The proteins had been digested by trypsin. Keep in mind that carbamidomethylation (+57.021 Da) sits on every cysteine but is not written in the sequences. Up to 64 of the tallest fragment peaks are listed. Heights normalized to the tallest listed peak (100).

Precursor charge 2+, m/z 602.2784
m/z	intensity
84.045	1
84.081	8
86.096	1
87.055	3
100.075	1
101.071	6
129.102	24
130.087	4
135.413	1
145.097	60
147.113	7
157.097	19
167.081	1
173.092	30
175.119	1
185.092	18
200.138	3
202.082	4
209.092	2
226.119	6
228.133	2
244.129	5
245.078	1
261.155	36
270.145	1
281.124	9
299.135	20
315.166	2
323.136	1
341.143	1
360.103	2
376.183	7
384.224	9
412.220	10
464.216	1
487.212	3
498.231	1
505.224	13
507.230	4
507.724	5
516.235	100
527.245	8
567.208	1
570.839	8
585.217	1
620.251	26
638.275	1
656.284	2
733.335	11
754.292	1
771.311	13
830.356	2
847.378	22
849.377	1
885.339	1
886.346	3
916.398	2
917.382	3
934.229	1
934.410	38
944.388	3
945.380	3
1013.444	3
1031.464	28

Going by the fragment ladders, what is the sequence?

Since the precursor at m/z 602.2784 has charge 2+, its neutral mass is 1202.542 Da.

y series | from C-terminus | start H2O + H+ (19.018):
y1 147.113: +128.095 = K
y2 261.155: +114.042 = N
y3 376.183: +115.028 = D
y4 505.224: +129.041 = E
y5 620.251: +115.027 = D
y6 733.335: +113.084 = L/I
y7 847.378: +114.043 = N
y8 934.410: +87.032 = S
y9 1031.464: +97.054 = P
Last y ion to MH+: 172.09 = a gap that fits A + T (order open)

b series, N-terminal residue first, counted from a proton (1.007):
b2 173.092: +172.085 = a gap that fits A + T (order open)
b3 270.145: +97.053 = P

From these steps alone: [172.085]PSNLDEDNK. Mass does not tell L from I, so L stands for either.

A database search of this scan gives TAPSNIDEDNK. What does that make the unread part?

172.085 = TA (calculated 172.085)
Total: 1202.542 Da calculated, 1202.542 Da from the precursor.

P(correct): 99%
What each peak is: 147.113 (y1), 261.155 (y2), 376.183 (y3), 505.224 (y4), 620.251 (y5), 733.335 (y6), 847.378 (y7), 934.410 (y8), 1031.464 (y9), 516.235 (y9^2), 173.092 (b2), 270.145 (b3), 129.102 (y1-18), 130.087 (y1-17), 244.129 (y2-17), 487.212 (y4-18), 830.356 (y7-17), 916.398 (y8-18), 917.382 (y8-17), 1013.444 (y9-18), 507.230 (y9-18^2), 507.724 (y9-17^2), 145.097 (a2), 157.097 (int. PS-28), 167.081 (int. PS-18), 185.092 (int. PS), 200.138 (int. NI-28), 202.082 (int. SN), 228.133 (int. NI), 245.078 (int. DE), 281.124 (int. PSN-18), 299.135 (int. PSN), 315.166 (int. SNI), 360.103 (int. DED), 412.220 (int. PSNI), 527.245 (int. PSNID), 656.284 (int. PSNIDE), 84.045 (Imm-E-18), 84.081 (Imm-K-17), 86.096 (Imm-L/I), 87.055 (Imm-N)